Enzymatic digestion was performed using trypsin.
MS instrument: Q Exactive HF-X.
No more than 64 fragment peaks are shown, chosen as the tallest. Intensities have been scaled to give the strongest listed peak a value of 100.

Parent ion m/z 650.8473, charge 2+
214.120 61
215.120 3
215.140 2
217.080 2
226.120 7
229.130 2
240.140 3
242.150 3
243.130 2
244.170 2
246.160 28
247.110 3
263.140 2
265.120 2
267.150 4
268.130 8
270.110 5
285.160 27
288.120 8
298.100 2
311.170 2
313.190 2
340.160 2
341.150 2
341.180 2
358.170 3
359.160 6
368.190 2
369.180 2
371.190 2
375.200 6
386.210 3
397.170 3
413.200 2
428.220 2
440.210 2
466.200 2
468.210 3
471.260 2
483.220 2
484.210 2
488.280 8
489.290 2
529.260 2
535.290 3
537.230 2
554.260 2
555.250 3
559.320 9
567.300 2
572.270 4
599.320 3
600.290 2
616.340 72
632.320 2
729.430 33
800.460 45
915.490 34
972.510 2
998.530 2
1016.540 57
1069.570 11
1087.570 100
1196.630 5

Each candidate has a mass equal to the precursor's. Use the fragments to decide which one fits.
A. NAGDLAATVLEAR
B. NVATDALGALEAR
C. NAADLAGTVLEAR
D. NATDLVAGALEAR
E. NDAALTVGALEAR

The peptide is NVATDALGALEAR (B). b and y ions matched in the spectrum: 3 for A, 14 for B, 3 for C, 5 for D and 5 for E.

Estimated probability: 99%
Peak assignments:
y11 1087.570
y6 616.340
b2 214.120
y10 1016.540
y8 800.460
y9 915.490
y7 729.430
y2 246.160
b3 285.160
y11-H2O 1069.570
y5 559.320
b3-NH3 268.130
int. ATD 288.120
y4 488.280
int. ATDA 359.160
y3 375.200
int. ATD-H2O 270.110
b3-H2O 267.150
b6 572.270
b6-NH3 555.250
y6-NH3 599.320
int. ALG 242.150
y11-H2O++ 535.290
b4 386.210
y3-NH3 358.170
y2-NH3 229.130
b6-H2O 554.260
y4-NH3 471.260
b4-NH3 369.180
b5-NH3 484.210
b5-H2O 483.220
b4-H2O 368.190
y10-H2O 998.530
int. ALGA 313.190